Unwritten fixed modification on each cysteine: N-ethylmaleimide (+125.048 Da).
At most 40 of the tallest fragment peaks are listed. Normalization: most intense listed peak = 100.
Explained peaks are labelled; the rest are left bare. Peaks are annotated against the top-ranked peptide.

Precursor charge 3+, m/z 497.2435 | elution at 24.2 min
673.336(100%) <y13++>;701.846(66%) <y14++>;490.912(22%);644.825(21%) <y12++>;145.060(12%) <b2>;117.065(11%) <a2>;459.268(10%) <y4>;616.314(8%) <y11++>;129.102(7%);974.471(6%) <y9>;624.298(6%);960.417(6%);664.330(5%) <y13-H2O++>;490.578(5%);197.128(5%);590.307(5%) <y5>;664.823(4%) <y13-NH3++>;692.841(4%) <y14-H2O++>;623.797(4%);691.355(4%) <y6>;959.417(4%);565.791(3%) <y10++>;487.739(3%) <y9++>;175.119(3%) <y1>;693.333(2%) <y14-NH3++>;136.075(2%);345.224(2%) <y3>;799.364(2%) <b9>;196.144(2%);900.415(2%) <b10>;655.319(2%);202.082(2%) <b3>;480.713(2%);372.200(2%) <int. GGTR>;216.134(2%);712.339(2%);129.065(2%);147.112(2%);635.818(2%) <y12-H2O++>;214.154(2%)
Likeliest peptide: SGGGTRPGETMNGLR
Estimated probability: 99%
Also possible: n/a
Elemental formula: C58H100N22O22S | Monoisotopic mass: 1488.7103 Da | Precursor error: -1.1 ppm | Bond coverage: 11 of 14 | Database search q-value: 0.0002 | Source protein: Eukaryotic translation initiation factor 3 subunit G (TIF35, A0A061ADG0) | Location: 182-196 | Organism: Rhodotorula toruloides | Observed mass: 1488.709 Da

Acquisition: Species listed for the study: Yarrowia lipolytica and Rhodotorula toruloides. Conditions of this sample: strain: IFO0880; material: cells; method: label-free data-dependent acquisition, Orbitrap Fusion Lumos. For digestion, trypsin was used. The data were collected using HCD fragmentation.